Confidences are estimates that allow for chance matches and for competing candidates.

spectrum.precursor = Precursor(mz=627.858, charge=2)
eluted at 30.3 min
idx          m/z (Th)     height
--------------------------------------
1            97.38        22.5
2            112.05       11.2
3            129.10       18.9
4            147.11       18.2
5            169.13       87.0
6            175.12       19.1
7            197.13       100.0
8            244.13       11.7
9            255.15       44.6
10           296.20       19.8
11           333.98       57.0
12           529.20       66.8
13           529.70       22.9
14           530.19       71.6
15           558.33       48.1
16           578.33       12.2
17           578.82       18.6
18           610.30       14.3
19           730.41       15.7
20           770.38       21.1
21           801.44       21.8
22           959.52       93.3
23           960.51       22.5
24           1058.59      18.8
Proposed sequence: VPVSAAATPSLNK, almost certain
Modified residues: none; Molecular formula: C55H95N15O18; Monoisotopic mass: 1253.6980 Da; Intensity explained: 54%; Bonds covered: 7 of 12; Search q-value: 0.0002; Protein: Mediator of RNA polymerase II transcription subunit 15 (GAL11, P19659); Position in protein: 743-755; Observed mass: 1253.701 Da
Marked peaks:
m/z 197.13: b2
m/z 959.52: y10
m/z 169.13: a2
m/z 558.33: y5
m/z 801.44: y8
m/z 296.20: b3
m/z 129.10: y1-H2O
m/z 1058.59: y11
m/z 147.11: y1
m/z 730.41: y7
m/z 578.33: y12(2+)
m/z 244.13: y2-NH3

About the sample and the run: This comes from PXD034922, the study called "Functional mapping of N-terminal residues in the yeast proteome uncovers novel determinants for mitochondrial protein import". organism=Saccharomyces cerevisiae. Recorded for this sample: strain: BY4741; material: cells; genotype: MAK3-protein A tagged; treatment: bait Mak3p (NatC); extract: IgG affinity purification of translating ribosomes (sel-TRAP). Digestion protease: trypsin. Fragmentation by HCD; spectra measured on Q Exactive.